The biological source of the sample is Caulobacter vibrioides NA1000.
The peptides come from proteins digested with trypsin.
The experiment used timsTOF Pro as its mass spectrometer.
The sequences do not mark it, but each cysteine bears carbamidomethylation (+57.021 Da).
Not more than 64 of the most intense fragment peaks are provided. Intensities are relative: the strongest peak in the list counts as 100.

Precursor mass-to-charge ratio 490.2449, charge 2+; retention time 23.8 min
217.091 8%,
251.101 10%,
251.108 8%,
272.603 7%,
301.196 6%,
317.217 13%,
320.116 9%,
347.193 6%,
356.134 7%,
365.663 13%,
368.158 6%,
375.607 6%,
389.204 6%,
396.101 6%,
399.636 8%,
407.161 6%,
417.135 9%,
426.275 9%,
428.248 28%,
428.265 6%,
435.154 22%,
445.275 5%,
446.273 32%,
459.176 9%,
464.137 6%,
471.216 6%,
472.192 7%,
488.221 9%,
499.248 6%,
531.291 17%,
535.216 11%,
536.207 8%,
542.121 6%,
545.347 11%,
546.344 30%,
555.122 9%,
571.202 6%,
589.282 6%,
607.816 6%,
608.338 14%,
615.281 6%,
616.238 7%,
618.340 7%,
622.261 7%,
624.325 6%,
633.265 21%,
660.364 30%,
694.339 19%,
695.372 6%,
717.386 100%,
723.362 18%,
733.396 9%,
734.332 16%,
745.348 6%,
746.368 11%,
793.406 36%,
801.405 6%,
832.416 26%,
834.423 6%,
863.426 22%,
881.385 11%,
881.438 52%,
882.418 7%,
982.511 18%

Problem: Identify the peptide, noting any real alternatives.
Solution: FDGDVVTAR
Confidence: very high, 99%

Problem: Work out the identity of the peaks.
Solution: 417.14 = b4-H2O | 428.27 = y4-H2O | 435.15 = b4 | 446.27 = y4 | 545.35 = y5 | 615.28 = b6-H2O | 660.36 = y6 | 717.39 = y7 | 734.33 = b7 | 832.42 = y8

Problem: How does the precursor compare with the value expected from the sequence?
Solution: The calculated m/z comes out at 490.2458, for an error of -1.8 ppm.

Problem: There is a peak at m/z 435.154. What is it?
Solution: Assignment for m/z 435.154: b4, i.e. the first 4 residues (FDGD), charge 1+.

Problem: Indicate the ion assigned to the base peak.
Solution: The signal at m/z 717.386 is annotated y7: the last 7 residues (GDVVTAR), charge 1+.